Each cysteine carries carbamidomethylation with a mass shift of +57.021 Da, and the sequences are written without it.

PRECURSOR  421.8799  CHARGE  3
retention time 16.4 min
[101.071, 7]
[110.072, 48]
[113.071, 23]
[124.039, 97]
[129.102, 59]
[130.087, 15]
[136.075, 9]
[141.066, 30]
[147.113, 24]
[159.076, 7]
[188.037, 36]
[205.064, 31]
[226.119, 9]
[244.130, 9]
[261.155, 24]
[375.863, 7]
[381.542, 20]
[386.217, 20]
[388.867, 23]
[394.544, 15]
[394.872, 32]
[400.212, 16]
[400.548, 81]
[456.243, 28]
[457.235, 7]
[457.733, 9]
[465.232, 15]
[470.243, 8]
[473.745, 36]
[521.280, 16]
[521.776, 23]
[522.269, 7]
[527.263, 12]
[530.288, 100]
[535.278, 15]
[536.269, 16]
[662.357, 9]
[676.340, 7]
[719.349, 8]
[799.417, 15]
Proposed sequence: GM[+15.9949]LARGTYHNK (near certain, 99%)
PTMs: oxidation on M2
Chemical formula: C53H86N18O16S
Theoretical neutral mass: 1262.6190 Da
Intensity explained: 56%
Bonds covered: 5 of 10
Protein: Rho GDP-dissociation inhibitor 2 (ARHGDIB, P52566)
Protein's organism: Homo sapiens
Observed mass: 1262.618 Da
Residues the ladder does not order: G1-M2, A4-R5, G6-H9
Fragment ions:
[101.071, 7] ?
[110.072, 48] imm. H
[113.071, 23] ?
[124.039, 97] ?
[129.102, 59] y1-H2O
[130.087, 15] y1-NH3
[136.075, 9] imm. Y
[141.066, 30] b2-CH4SO
[147.113, 24] y1
[159.076, 7] ?
[188.037, 36] ?
[205.064, 31] b2
[226.119, 9] ?
[244.130, 9] y2-NH3
[261.155, 24] y2
[375.863, 7] ?
[381.542, 20] ?
[386.217, 20] int(ARGT)
[388.867, 23] ?
[394.544, 15] ?
[394.872, 32] ?
[400.212, 16] ?
[400.548, 81] p-CH4SO 3+
[456.243, 28] ?
[457.235, 7] ?
[457.733, 9] ?
[465.232, 15] y8-NH3 2+
[470.243, 8] ?
[473.745, 36] y8 2+
[521.280, 16] y9-H2O 2+
[521.776, 23] y9-NH3 2+
[522.269, 7] ?
[527.263, 12] ?
[530.288, 100] y9 2+
[535.278, 15] ?
[536.269, 16] ?
[662.357, 9] ?
[676.340, 7] ?
[719.349, 8] y6
[799.417, 15] ?

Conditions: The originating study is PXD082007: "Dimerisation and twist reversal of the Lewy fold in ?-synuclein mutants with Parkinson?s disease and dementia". Organism: Homo sapiens. Conditions of this sample: material: brain; extract: sarkosyl-insoluble fraction; method: label-free LC-MS/MS, Q Exactive Plus. The peptides come from proteins digested with trypsin. The method of fragmentation was HCD.